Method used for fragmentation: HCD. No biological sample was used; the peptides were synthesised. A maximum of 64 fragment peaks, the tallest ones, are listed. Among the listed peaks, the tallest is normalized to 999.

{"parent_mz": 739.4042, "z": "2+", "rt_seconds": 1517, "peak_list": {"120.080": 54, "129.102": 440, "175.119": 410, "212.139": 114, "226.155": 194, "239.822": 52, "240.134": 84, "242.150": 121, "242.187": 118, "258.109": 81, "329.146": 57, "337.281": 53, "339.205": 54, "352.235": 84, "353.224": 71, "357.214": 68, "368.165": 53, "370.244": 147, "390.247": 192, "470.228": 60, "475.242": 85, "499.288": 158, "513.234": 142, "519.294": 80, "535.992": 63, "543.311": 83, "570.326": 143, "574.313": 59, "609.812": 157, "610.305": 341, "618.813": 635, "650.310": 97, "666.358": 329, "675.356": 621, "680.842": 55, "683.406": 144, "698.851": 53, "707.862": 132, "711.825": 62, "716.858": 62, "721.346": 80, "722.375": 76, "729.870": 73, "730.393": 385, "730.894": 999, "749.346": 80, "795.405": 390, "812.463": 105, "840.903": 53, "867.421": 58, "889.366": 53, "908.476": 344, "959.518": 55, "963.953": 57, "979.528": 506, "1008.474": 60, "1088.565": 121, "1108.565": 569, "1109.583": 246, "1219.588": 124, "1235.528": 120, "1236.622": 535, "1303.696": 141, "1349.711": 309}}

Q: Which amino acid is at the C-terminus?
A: R = arginine.

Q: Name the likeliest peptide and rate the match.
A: KLQEALEFESKR, high, 99%

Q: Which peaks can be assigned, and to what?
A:
imm F: 120.080
y1: 175.119
int(LQ): 242.150
b2: 242.187
int(QE): 258.109
int(QEA): 329.146
b3-H2O: 352.235
b3-NH3: 353.224
b3: 370.244
y3: 390.247
b4: 499.288
y4: 519.294
b5: 570.326
y10-H2O²⁺: 609.812
y10-NH3²⁺: 610.305
y10²⁺: 618.813
y5: 666.358
y11²⁺: 675.356
b6: 683.406
p-H2O²⁺: 730.393
p-NH3²⁺: 730.894
y6: 795.405
b7: 812.463
y7: 908.476
b8: 959.518
y8: 979.528
b9: 1088.565
y9: 1108.565
y10-NH3: 1219.588
y10: 1236.622
b11: 1303.696
y11: 1349.711

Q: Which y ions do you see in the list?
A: y1, y3, y4, y5, y6, y7, y8, y9, y10 and y11.

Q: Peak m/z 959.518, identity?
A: It is b8 at m/z 959.518: the first 8 residues (KLQEALEF), charge 1+.

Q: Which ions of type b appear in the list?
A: b2, b3, b4, b5, b6, b7, b8, b9 and b11.

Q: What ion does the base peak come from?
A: m/z 730.894, ion p-NH3²⁺, the whole peptide after loss of ammonia.